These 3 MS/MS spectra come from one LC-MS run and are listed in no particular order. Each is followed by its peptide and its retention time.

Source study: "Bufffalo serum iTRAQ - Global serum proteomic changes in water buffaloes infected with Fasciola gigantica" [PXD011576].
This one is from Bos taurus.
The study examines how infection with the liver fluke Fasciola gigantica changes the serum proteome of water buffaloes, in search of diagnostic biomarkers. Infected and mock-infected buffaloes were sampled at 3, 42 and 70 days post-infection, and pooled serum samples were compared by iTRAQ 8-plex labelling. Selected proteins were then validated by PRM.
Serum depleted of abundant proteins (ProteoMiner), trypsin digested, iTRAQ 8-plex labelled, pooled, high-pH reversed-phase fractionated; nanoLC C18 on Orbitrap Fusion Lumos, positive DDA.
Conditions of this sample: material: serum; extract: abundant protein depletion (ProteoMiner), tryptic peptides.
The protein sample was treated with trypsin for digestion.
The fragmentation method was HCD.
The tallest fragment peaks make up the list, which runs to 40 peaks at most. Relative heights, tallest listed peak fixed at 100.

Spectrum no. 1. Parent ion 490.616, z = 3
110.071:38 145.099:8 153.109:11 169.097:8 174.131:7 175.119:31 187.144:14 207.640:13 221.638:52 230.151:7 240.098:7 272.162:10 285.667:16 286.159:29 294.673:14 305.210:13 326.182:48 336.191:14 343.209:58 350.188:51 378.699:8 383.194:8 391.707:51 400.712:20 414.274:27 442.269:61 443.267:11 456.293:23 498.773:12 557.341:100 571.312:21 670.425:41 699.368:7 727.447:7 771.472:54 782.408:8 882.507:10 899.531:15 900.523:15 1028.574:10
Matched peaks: 175.12 -> y1, 343.21 -> y3, 456.29 -> y4, 557.34 -> y5, 670.43 -> y6, 771.47 -> y7, 899.53 -> y8, 1028.57 -> y9, 442.27 -> b1, 221.64 -> b1++, 571.31 -> b2, 286.16 -> b2++, 699.37 -> b3, 350.19 -> b3++, 400.71 -> b4++, 326.18 -> y3-NH3, 882.51 -> y8-NH3, 782.41 -> b4-H2O, 391.71 -> b4-H2O++, 498.77 -> b6-H2O++, 414.27 -> a1, 169.10 -> internal PA, 110.07 -> imm. H
Peptide: (itraq8)-HQ(deam)QTITIPAR
Conf.: near certain, 98%
Recorded at 31.3 min

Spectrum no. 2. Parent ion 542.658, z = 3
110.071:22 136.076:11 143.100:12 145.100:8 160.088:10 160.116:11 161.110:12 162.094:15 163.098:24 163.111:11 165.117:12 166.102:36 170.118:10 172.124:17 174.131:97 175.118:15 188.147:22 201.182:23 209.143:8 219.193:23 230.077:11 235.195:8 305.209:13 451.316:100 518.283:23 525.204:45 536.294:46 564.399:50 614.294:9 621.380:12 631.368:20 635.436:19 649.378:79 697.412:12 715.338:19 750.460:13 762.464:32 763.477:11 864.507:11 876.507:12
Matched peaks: 451.32 -> y1, 564.40 -> y2, 635.44 -> y3, 750.46 -> y4, 864.51 -> y5, 536.29 -> b3, 649.38 -> b4, 762.46 -> b5, 876.51 -> b6, 518.28 -> b3-H2O, 631.37 -> b4-H2O, 621.38 -> a4, 230.08 -> internal NN(deam), 305.21 -> cleaved tag
Peptide: (itraq8)-SGSLLNN(deam)AIK(itraq8)
Conf.: near certain, 98%
Recorded at 38.8 min

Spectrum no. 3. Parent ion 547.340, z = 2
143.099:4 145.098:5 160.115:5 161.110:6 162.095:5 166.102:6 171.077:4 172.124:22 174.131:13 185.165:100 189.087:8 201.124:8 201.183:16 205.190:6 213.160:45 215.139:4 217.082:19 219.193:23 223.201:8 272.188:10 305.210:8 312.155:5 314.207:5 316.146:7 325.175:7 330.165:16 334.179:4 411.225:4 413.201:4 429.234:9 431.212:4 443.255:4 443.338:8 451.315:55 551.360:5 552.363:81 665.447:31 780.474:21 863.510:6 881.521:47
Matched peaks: 451.32 -> y1, 552.36 -> y2, 665.45 -> y3, 780.47 -> y4, 881.52 -> y5, 213.16 -> b2, 314.21 -> b3, 429.23 -> b4, 863.51 -> y5-H2O, 411.23 -> b4-H2O, 185.17 -> a2, 189.09 -> internal TD-CO, 201.12 -> internal VT, 215.14 -> internal LT, 217.08 -> internal TD, 312.16 -> internal TDL-H2O, 330.17 -> internal TDL, 431.21 -> internal TDLT, 305.21 -> cleaved tag
Peptide: LVTDLTK(itraq8)
Conf.: near certain, 98%
Recorded at 29.0 min